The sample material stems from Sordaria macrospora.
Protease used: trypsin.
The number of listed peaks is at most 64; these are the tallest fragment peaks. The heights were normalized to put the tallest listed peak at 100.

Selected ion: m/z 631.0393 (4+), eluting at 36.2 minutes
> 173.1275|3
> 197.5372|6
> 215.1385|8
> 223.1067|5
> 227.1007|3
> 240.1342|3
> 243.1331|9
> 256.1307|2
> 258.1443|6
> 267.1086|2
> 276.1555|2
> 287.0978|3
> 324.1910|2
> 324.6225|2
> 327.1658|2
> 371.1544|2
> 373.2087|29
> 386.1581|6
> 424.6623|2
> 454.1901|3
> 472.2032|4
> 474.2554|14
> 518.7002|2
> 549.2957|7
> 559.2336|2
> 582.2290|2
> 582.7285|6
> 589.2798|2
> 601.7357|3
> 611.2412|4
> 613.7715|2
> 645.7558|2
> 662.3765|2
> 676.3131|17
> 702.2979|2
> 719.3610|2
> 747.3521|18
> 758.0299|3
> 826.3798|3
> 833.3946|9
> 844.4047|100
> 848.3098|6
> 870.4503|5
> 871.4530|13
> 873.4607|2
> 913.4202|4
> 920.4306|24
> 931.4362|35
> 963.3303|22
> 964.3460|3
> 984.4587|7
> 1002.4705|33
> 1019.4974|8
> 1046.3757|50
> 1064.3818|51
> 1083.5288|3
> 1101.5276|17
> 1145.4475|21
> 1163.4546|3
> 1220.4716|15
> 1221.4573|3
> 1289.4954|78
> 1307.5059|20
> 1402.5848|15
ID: HEHEDAEDTVGSIVASPASDTPEK (0.99)
Chemical formula: C104H161N29O44 | Theoretical neutral mass: 2520.1252 Da | Precursor error: +1.1 ppm | Backbone bonds with an ion: 18 of 23 | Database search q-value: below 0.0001 | Protein match: SPIN90/Ldb17 leucine-rich domain-containing protein (SMACR_08308, A0A8S8ZR40) | Position in protein: 416-439 | Order not shown by the fragments: H1-E2, H3-D5, A6-E7, E23-K24
Fragment ions: 227.1007 = internal PE; 256.1307 = internal ASP; 258.1443 = y2-H2O; 267.1086 = b2; 276.1555 = y2; 324.6225 = b5²⁺; 327.1658 = internal ASPA; 371.1544 = internal PASD; 373.2087 = y3; 386.1581 = b3-H2O; 424.6623 = b7²⁺; 472.2032 = internal PASDT; 474.2554 = y4; 582.2290 = b10²⁺; 589.2798 = y5; 601.7357 = b11-H2O²⁺; 676.3131 = y6; 747.3521 = y7; 826.3798 = y8-H2O; 844.4047 = y8; 848.3098 = b7; 913.4202 = y9-H2O; 931.4362 = y9; 963.3303 = b8; 984.4587 = y10-H2O; 1002.4705 = y10; 1046.3757 = b9-H2O; 1064.3818 = b9; 1083.5288 = y11-H2O; 1101.5276 = y11; 1145.4475 = b10-H2O; 1163.4546 = b10; 1220.4716 = b11; 1289.4954 = b12-H2O; 1307.5059 = b12; 1402.5848 = b13-H2O